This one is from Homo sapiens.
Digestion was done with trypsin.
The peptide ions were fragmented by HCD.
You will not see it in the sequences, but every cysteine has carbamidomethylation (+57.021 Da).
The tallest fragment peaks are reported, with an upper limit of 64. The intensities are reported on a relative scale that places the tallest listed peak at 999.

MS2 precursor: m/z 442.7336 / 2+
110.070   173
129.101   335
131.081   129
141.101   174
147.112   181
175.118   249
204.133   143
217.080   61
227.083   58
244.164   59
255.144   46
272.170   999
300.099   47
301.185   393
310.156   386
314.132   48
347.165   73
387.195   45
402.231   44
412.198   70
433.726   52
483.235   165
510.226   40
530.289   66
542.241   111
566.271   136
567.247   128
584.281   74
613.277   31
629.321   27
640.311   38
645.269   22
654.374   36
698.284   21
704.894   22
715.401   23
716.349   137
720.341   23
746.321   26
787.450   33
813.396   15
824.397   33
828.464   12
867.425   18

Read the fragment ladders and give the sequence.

The precursor ion (m/z 442.7336, charge 2+) has a neutral mass of 883.453 Da.

Take water plus a proton (19.018) as the start and read the y series from the C-terminus:
y1 147.112: +128.094 = K
y2 204.133: +57.021 = G
y3 301.185: +97.052 = P
y4 402.231: +101.046 = T
y(n) 530.289: +128.058 = a gap that could be Q, or A + G
From the last y ion to the intact peptide (MH+): 354.17 = K(+226.08)

b fragments, read from the N-terminus, starting with one proton (1.007):
b(n) 412.198: +411.191 = a stretch that the mass alone does not identify
b(n) 483.235: +71.037 = A
b(n) 584.281: +101.046 = T
Beyond the last b ion, up to the whole peptide (MH+, less water): 282.17 = a stretch that the mass alone does not identify

From b 412.198, y 530.289 and the neutral mass: 57.02 = G

Assigned peptide K(+226.08)GATPGK, theoretical mass 883.459 Da.

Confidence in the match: 0.90
What each peak is: 147.11 [y1 +K], 204.13 [y2 +G], 301.19 [y3 +P], 402.23 [y4 +T], 530.29 [y6 +GA], 412.20 [b2 +K(+226.08)G], 483.24 [b3 +A], 584.28 [b4 +T], 129.10 [y1-H2O], 566.27 [b4-H2O], 720.34 [b6-H2O], 433.73 [prec-H2O++]